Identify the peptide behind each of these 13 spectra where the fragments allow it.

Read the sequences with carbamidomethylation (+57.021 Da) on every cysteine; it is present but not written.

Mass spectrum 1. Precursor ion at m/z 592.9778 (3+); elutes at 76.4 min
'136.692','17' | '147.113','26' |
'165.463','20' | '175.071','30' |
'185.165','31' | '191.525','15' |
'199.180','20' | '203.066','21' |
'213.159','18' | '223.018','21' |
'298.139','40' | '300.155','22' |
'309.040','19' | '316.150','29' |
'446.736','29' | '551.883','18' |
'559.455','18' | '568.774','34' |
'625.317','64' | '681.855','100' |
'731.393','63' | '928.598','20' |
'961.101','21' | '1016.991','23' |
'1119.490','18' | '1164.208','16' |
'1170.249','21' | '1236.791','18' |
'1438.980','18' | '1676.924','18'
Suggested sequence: DSLVLLEDTRQQMTK
ID confidence: firm, 99%
Elemental formula: C74H129N21O27S
Precursor mass error: +1.6 ppm
Explained intensity: 61%
Order not shown by the fragments: D1-S2, E7-D8, T9-T14
Identified fragments: y11++ 681.86, y10++ 625.32, y12++ 731.39, b3-H2O+ 298.14, y9++ 568.77, internal-LV-CO 185.17, a2+ 175.07, b3+ 316.15, y7++ 446.74, y1+ 147.11, b2+ 203.07, internal-LV 213.16, y9-NH3+ 1119.49

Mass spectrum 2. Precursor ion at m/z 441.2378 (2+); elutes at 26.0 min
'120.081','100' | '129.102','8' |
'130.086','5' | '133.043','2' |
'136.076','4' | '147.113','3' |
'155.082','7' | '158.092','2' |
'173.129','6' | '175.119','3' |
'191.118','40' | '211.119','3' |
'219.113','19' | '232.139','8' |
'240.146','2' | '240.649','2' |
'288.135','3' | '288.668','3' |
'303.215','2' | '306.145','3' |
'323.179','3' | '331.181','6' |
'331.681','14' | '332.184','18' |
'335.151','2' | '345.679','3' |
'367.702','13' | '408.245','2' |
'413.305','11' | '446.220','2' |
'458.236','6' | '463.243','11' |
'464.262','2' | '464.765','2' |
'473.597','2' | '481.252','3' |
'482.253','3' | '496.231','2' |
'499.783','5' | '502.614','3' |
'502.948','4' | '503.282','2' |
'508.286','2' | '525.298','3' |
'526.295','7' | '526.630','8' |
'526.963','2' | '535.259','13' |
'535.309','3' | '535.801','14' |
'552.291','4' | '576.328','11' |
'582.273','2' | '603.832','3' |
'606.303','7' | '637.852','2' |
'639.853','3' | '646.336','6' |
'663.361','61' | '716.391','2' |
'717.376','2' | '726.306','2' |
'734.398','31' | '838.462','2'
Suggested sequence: FASLCRK
ID confidence: good, 95%
Elemental formula: C38H64N12O10S
Precursor mass error: +2.4 ppm
Explained intensity: 65%
Order not shown by the fragments: none
Identified fragments: Imm-F 120.08, y5+ 663.36, a2+ 191.12, y6+ 734.40, b2+ 219.11, y5++ 332.18, y6++ 367.70, y4+ 576.33, y3+ 463.24, y1-H2O+ 129.10, y5-NH3+ 646.34, y1-NH3+ 130.09, y5-H2O++ 323.18, b3-H2O+ 288.14, y1+ 147.11, y4++ 288.67, b3+ 306.15, Imm-C(cam) 133.04, y6-NH3+ 717.38, y6-H2O+ 716.39, y3-NH3+ 446.22, y2+ 303.22

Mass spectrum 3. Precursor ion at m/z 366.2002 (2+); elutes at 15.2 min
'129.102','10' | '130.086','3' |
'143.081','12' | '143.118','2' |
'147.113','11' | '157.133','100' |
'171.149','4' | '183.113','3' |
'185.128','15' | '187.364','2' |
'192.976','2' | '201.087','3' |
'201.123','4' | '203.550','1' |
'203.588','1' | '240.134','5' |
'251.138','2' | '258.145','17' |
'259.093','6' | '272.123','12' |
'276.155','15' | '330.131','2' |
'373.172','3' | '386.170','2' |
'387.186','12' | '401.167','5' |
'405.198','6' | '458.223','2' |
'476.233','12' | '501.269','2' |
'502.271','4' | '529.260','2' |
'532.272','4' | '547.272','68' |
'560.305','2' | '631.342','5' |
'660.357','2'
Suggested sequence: AIAAEEK
ID confidence: firm, 98%
Elemental formula: C31H54N8O12
Precursor mass error: -0.4 ppm
Explained intensity: 87%
Order not shown by the fragments: none
Identified fragments: a2+ 157.13, y5+ 547.27, y2-H2O+ 258.15, y2+ 276.16, b2+ 185.13, y4+ 476.23, internal-AAE 272.12, y3-H2O+ 387.19, internal-AA 143.08, y1+ 147.11, y1-H2O+ 129.10, y3+ 405.20, internal-EE 259.09, internal-AAEE 401.17, y1-NH3+ 130.09, internal-AE 201.09, y6+ 660.36, internal-AEE 330.13, y5-H2O+ 529.26, y4-H2O+ 458.22

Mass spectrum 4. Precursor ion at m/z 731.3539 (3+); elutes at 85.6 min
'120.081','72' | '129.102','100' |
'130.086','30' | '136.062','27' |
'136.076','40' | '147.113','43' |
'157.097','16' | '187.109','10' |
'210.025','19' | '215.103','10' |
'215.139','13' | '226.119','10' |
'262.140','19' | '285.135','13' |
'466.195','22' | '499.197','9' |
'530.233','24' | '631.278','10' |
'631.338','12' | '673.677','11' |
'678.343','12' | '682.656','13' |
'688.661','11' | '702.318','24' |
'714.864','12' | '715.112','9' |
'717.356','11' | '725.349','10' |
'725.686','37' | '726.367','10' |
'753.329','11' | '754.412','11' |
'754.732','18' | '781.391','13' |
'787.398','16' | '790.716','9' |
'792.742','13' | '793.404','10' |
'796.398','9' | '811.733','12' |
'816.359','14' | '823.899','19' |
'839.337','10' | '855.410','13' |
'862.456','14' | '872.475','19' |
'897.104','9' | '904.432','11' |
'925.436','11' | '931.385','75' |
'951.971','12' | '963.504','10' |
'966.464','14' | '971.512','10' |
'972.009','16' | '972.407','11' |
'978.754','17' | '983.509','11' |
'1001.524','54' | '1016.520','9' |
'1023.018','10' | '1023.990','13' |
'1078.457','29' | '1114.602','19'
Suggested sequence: no peptide assigned

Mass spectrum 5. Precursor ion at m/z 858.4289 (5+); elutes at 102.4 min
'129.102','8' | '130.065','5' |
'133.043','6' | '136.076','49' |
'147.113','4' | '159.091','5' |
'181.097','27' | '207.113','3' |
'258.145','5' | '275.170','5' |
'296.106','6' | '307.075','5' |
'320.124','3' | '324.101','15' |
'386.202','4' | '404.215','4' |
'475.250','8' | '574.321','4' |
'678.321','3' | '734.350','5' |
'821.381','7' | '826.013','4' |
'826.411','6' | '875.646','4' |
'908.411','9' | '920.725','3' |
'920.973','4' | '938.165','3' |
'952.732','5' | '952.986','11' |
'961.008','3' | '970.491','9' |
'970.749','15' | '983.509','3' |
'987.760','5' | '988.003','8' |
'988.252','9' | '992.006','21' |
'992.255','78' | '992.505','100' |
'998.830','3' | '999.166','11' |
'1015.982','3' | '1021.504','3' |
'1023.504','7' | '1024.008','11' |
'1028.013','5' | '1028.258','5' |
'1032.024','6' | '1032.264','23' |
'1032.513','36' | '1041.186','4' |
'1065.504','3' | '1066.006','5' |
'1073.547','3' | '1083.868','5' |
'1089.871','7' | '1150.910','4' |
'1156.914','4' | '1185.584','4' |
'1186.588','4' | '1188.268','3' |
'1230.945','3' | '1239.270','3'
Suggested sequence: YCSAQCGMRLATARIYQVLPQRIQEWSLSSCVAEQK
ID confidence: good, 90%
Elemental formula: C183H295N55O56S4
Precursor mass error: +6.3 ppm
Explained intensity: 31%
Order not shown by the fragments: Y1-C2, S3-Q17, P20-E25, W26-S27
Identified fragments: Imm-Y 136.08, b2+ 324.10, y17++ iso1 1024.01, b25+++ iso1 999.17, y8+ 908.41, y1-H2O+ 129.10, y4+ 475.25, y17++ 1023.50, b27+++ 1089.87, y7+ 821.38, a2+ 296.11, Imm-C(cam) 133.04, y6+ 734.35, y2+ 275.17, b18++ iso1 1066.01, y2-NH3+ 258.15, Imm-W 159.09, y3+ 404.22, y3-H2O+ 386.20, y1+ 147.11, y5+ 574.32, b30+++ 1185.58, b25+++ 998.83, y9+ 1021.50, b18++ 1065.50, b17++ 1015.98

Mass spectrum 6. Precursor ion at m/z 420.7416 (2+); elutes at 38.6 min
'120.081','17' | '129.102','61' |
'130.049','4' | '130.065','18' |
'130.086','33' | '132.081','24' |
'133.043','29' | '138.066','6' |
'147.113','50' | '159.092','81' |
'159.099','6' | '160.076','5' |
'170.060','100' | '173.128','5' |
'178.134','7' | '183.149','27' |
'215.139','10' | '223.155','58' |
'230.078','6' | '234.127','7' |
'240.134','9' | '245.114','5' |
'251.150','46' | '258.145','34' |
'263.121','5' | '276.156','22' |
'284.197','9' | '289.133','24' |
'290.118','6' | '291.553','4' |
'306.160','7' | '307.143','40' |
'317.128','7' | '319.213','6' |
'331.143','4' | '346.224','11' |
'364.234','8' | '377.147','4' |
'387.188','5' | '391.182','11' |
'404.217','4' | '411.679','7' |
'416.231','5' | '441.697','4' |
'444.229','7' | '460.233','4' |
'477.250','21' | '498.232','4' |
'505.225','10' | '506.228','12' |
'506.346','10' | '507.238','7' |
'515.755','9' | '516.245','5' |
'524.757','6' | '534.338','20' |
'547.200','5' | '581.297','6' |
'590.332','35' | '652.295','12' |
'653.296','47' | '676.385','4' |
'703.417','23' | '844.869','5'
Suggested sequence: HLIGLCK
ID confidence: fair, 80%
Identified fragments: y1-H2O+ 129.10, a2+ 223.16, y1+ 147.11, b2+ 251.15, y2+ 307.14, y5+ 590.33, y1-NH3+ 130.09, Imm-C(cam) 133.04, y2-H2O+ 289.13, y6+ 703.42, y4+ 477.25, b5+ 534.34, b3-H2O+ 346.22, a5+ 506.35, internal-LIG 284.20, b3+ 364.23, internal-IGLC 444.23, y2-NH3+ 290.12, internal-GLC 331.14

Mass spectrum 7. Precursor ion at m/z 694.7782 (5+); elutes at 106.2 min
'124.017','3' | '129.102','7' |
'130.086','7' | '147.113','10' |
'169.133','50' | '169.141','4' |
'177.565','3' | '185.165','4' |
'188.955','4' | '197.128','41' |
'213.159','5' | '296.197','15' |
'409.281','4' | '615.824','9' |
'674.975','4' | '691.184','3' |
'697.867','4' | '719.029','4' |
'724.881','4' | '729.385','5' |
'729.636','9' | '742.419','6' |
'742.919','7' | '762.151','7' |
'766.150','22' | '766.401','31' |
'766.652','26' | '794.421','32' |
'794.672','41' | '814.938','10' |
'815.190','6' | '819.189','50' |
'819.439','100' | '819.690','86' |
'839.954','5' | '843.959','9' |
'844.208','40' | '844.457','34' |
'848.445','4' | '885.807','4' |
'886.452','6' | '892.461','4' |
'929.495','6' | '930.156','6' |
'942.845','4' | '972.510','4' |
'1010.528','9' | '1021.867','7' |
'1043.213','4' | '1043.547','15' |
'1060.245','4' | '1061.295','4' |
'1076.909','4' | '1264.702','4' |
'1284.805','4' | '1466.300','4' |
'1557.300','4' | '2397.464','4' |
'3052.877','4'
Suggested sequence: not identified

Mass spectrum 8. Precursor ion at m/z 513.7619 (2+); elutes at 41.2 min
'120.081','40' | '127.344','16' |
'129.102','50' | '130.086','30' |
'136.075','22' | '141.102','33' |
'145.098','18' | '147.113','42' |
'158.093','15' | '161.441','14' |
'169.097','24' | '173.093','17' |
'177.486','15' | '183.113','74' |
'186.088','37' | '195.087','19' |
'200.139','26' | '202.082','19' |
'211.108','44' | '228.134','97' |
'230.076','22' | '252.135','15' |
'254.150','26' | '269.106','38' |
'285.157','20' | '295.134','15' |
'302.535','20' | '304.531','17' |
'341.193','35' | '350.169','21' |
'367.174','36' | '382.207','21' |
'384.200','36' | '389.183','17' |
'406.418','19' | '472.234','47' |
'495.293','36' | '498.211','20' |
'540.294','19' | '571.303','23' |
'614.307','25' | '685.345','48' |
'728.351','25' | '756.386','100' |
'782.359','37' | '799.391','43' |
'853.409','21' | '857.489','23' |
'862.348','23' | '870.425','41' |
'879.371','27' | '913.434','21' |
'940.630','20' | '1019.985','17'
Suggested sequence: unidentified

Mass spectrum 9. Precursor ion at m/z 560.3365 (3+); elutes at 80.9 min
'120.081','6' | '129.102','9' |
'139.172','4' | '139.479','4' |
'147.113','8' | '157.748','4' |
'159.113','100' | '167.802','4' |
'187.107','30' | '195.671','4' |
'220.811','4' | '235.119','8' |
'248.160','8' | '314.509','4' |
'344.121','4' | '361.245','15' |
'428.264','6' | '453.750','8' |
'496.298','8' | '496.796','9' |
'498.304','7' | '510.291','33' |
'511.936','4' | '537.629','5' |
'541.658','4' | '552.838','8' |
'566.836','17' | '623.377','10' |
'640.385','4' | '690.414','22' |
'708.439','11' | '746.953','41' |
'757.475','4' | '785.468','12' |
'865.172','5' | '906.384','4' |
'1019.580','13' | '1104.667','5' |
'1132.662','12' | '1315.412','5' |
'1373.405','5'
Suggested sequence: SVLTGRPLFPHILTK
ID confidence: good, 95%
Elemental formula: C79H131N21O19
Precursor mass error: -3.2 ppm
Explained intensity: 57%
Order not shown by the fragments: S1-V2, T4-F9, P10-I12
Identified fragments: a2+ 159.11, y13++ 746.95, b2+ 187.11, y12++ 690.41, y3+ 361.25, y6+ 708.44, y1-H2O+ 129.10, internal-PH 235.12, y2+ 248.16, y1+ 147.11, y13+++ 498.30, Imm-F 120.08, internal-LTGR 428.26

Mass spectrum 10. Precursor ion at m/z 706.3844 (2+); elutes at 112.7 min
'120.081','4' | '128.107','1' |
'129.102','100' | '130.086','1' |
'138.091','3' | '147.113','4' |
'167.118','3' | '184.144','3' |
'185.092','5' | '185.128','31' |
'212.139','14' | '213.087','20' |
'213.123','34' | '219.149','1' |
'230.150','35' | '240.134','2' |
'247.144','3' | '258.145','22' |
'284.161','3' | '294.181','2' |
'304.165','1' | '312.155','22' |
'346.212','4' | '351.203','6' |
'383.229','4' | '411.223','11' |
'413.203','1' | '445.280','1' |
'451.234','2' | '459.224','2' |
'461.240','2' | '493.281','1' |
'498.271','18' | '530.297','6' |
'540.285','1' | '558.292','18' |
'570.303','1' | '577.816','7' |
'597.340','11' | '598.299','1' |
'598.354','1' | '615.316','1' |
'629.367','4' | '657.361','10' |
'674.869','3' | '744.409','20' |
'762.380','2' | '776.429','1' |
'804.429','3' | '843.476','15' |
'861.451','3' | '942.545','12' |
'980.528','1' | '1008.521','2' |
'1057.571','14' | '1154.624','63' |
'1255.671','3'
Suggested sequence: no reliable match

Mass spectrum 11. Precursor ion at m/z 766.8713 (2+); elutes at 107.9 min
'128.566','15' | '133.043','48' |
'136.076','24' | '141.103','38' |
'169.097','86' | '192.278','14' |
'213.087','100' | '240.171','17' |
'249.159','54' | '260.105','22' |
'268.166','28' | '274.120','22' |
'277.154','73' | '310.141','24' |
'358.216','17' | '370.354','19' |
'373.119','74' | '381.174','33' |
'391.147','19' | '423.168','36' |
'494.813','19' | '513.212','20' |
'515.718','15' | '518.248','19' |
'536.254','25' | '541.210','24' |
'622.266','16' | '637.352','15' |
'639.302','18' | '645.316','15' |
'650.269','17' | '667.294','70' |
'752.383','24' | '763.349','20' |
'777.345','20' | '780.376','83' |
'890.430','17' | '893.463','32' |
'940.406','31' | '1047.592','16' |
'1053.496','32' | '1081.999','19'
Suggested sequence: no peptide assigned

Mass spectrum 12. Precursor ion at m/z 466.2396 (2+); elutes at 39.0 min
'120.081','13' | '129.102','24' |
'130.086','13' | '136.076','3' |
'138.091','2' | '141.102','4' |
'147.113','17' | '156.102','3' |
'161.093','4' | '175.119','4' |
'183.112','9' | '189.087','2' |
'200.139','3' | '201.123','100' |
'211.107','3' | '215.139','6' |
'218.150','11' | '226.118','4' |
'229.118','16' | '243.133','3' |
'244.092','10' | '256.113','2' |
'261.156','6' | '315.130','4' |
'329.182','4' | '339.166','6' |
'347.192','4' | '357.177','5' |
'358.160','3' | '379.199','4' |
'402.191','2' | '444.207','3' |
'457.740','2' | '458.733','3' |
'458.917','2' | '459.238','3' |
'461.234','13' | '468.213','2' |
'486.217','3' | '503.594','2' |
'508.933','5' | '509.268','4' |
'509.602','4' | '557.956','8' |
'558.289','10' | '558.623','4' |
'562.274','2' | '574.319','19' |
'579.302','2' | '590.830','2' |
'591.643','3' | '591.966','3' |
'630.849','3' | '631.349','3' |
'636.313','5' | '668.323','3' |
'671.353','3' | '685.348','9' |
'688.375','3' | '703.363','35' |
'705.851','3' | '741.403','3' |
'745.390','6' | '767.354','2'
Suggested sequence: DLEINEAK
ID confidence: firm, 98%
Elemental formula: C39H66N10O16
Precursor mass error: -1.3 ppm
Explained intensity: 67%
Order not shown by the fragments: D1-L2
Identified fragments: a2+ 201.12, y6+ 703.36, y1-H2O+ 129.10, y5+ 574.32, y1+ 147.11, b2+ 229.12, y1-NH3+ 130.09, y4+ 461.23, y2+ 218.15, internal-NE 244.09, y6-H2O+ 685.35, internal-EIN-H2O 339.17, internal-LE-CO 215.14, internal-EIN 357.18, y3-H2O+ 329.18, internal-NEA 315.13, y3+ 347.19, b2-H2O+ 211.11, b3+ 358.16, internal-EINE 486.22, y4-NH3+ 444.21, internal-LE 243.13, y2-H2O+ 200.14, b7-H2O+ 767.35

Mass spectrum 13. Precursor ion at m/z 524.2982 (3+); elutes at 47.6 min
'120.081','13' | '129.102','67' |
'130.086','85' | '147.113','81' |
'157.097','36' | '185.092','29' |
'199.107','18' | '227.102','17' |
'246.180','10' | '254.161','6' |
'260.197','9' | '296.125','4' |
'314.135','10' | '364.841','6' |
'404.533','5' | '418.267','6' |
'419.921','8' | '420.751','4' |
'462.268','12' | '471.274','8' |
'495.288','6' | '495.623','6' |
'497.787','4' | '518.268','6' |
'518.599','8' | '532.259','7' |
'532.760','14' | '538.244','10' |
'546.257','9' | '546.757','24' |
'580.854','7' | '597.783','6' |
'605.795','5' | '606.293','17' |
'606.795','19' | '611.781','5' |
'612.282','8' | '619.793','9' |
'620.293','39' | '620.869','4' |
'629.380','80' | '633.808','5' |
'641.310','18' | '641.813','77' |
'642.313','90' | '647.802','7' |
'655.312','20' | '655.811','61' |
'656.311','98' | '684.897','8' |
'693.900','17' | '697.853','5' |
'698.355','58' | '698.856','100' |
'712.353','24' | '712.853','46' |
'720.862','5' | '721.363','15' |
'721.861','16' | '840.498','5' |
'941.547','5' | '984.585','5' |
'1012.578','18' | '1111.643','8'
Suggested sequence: SPEPLTRTTAVTAVK
ID confidence: good, 90%
Elemental formula: C68H119N19O23
Precursor mass error: +0.1 ppm
Explained intensity: 32%
Order not shown by the fragments: L5-V11, T12-A13
Identified fragments: y1-NH3+ 130.09, y1+ 147.11, y12++ 629.38, y1-H2O+ 129.10, a2+ 157.10, b2+ 185.09, y13++ 693.90, y2+ 246.18, b3+ 314.14, y13-H2O++ 684.90, y12+++ 419.92, y11++ 580.85, y4+ 418.27, y14+++ iso1 495.62, y14+++ 495.29, b3-H2O+ 296.13, y12-NH3++ 620.87

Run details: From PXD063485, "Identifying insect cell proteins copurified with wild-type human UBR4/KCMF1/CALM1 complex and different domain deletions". Species of origin: Trichoplusia ni. The sample: strain: High Five cells; material: purified recombinant human UBR4/KCMF1/CALM1 complex with copurified insect proteins; extract: HisTrap affinity and size-exclusion purification. Protease used: trypsin. Spectra were recorded on Orbitrap Exploris 480 using HCD fragmentation.